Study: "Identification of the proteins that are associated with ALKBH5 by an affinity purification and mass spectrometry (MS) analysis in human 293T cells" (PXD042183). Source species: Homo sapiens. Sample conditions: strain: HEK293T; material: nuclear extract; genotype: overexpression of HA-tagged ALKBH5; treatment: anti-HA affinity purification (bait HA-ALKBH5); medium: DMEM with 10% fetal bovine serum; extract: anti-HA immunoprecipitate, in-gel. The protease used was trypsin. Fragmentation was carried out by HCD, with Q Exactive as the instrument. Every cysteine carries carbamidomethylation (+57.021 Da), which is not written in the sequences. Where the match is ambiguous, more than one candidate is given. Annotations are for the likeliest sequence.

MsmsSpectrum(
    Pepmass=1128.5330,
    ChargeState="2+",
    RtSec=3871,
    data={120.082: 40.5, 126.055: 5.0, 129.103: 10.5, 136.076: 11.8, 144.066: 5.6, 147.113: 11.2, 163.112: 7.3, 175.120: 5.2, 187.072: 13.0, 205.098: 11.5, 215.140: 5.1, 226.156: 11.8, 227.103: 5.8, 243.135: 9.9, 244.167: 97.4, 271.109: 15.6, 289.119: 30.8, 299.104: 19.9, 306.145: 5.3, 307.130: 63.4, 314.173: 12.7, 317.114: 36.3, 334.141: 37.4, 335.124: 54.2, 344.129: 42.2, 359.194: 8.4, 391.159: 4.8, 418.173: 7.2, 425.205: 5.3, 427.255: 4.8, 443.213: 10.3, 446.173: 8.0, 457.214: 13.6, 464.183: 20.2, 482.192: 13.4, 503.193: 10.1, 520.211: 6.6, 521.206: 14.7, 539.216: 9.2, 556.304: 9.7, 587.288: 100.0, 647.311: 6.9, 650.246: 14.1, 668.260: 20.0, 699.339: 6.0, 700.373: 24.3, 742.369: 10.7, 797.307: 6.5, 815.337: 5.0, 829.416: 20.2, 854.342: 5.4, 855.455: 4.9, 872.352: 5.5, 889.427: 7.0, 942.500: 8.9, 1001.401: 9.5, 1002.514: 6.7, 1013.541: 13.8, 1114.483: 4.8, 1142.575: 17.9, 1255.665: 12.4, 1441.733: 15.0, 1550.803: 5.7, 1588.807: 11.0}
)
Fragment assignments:
- 120.082: immonium F
- 129.103: y1-H2O
- 136.076: immonium Y
- 144.066: a1
- 147.113: y1
- 187.072: int GE
- 205.098: int FG
- 215.140: int EI-CO
- 226.156: y2-H2O
- 243.135: int EI
- 244.167: y2
- 307.130: a2
- 314.173: int IEA
- 317.114: b2-H2O
- 334.141: int FGE
- 335.124: b2
- 344.129: int PMD
- 359.194: y3
- 427.255: int IEAI
- 443.213: int EIEA
- 457.214: int LPMD
- 464.183: b3-H2O
- 482.192: b3
- 521.206: b4-H2O
- 539.216: b4
- 587.288: y5
- 650.246: b5-H2O
- 668.260: b5
- 700.373: y6
- 829.416: y7
- 854.342: b7-H2O
- 872.352: b7
- 942.500: y8
- 1001.401: b8
- 1013.541: y9
- 1114.483: b9
- 1142.575: y10
- 1255.665: y11
- 1441.733: y13
- 1588.807: y14
Best hit: (ac)-EYFGEFGEIEAIELPMDPK
Confidence in the match: favoured